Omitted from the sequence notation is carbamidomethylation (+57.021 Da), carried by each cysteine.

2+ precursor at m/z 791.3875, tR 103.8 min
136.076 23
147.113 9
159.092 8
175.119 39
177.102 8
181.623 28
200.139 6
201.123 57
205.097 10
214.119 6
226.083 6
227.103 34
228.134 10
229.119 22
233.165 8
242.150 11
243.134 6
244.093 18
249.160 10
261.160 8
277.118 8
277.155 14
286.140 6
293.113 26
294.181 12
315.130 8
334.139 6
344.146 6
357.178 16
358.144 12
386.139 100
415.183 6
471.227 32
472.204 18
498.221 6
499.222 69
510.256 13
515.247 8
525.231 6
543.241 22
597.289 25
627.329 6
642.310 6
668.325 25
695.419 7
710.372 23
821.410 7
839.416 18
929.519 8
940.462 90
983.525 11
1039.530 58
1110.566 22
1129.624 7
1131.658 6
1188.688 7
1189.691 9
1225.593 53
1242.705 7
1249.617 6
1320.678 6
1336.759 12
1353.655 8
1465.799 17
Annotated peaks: 147.113 y1+; 201.123 a2+; 229.119 b2+; 242.150 internal LQ; 243.134 internal EL; 244.093 internal QD; 277.118 internal EF; 277.155 y2-NH3+; 286.140 internal DAV; 294.181 y2+; 315.130 internal QDA; 357.178 b3+; 472.204 b4+; 510.256 y4+; 515.247 a5+; 525.231 b5-H2O+; 543.241 b5+; 597.289 y5+; 642.310 b6+; 668.325 y12-H2O++; 710.372 y6+; 821.410 y7-H2O+; 839.416 y7+; 940.462 y8+; 1039.530 y9+; 1110.566 y10+; 1225.593 y11+; 1353.655 y12+
Best candidate: DLQDAVTELSSEFK [almost certain, 99%]
Mods: none
Molecular formula: C68H108N16O27
Monoisotopic mass: 1580.7570 Da
Error: +2.2 ppm
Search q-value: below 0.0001
Order not shown by the fragments: D1-L2, S11-E12

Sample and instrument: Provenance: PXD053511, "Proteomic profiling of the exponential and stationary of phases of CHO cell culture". The sample analysed here came from Cricetulus griseus. Protease used: trypsin. Data were collected with HCD fragmentation on Orbitrap Eclipse.